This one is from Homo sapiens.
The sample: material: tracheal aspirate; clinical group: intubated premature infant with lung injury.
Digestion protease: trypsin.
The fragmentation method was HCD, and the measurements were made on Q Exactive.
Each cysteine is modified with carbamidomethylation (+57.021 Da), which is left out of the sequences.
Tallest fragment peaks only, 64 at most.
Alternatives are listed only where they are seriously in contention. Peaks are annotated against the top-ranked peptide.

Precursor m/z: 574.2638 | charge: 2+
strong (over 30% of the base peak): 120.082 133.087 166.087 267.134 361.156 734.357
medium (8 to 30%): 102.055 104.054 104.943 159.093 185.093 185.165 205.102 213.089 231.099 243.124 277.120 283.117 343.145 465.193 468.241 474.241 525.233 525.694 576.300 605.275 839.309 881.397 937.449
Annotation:
mz,ion
166.087,y1
267.134,y2
361.156,b3
474.241,b4
605.275,b5
881.397,b7
525.233,y4-H2O
343.145,b3-H2O
205.102,a2
213.089,int ET-H2O
231.099,int ET
277.120,int FE
102.055,immonium E
104.054,immonium M
120.082,immonium F
Suggested sequence: MTQIMFETF (prob. 0.99)
Modifications: none | Calculated mass: 1146.5090 Da | Error: +3.6 ppm | Intensity explained: 61% | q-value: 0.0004 | Measured neutral mass: 1146.513 Da | Cleavage: one end was not made by the enzyme | Residues the ladder does not order: M1-Q3, F6-E7